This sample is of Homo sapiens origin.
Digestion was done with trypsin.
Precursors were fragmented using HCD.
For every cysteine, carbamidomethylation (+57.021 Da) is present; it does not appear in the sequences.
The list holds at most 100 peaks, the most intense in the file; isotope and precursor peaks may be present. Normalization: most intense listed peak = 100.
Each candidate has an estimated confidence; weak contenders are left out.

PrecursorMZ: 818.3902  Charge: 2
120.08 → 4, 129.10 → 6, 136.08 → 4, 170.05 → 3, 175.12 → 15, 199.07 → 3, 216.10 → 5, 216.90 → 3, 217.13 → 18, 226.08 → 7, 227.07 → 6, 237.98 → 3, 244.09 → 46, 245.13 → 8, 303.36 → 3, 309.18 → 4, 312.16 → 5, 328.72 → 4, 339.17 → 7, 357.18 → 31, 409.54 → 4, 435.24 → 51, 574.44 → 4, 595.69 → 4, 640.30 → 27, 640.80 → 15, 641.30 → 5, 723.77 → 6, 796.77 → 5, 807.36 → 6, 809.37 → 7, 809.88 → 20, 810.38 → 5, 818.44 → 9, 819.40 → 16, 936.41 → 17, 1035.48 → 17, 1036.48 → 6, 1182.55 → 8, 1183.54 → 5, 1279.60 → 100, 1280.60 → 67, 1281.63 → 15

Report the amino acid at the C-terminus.
R, that is, arginine.

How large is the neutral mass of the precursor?
1634.766 Da, the result of (m/z minus 1.00728) times 2.

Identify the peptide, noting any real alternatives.
1. QDIPFVEQEDPYR	almost certain

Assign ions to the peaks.
y1 +R = 175.12 | y3 +PY = 435.24 | y6 +QED = 807.36 | y7 +E = 936.41 | y8 +V = 1035.48 | y9 +F = 1182.55 | y10 +P = 1279.60 | y10(2+) = 640.30 | b2 +QD = 244.09 | b3 +I = 357.18 | b2-H2O = 226.08 | b2-NH3 = 227.07 | b3-H2O = 339.17 | a2 = 216.10 | precursor-NH3(2+) = 809.88 | internal PF-CO = 217.13 | internal PF = 245.13 | immonium F = 120.08 | immonium Y = 136.08 | y10(2+) iso1 = 640.80 | y10(2+) iso2 = 641.30 | precursor-NH3(2+) iso1 = 810.38 | y8 iso1 = 1036.48 | y9 iso1 = 1183.54 | y10 iso1 = 1280.60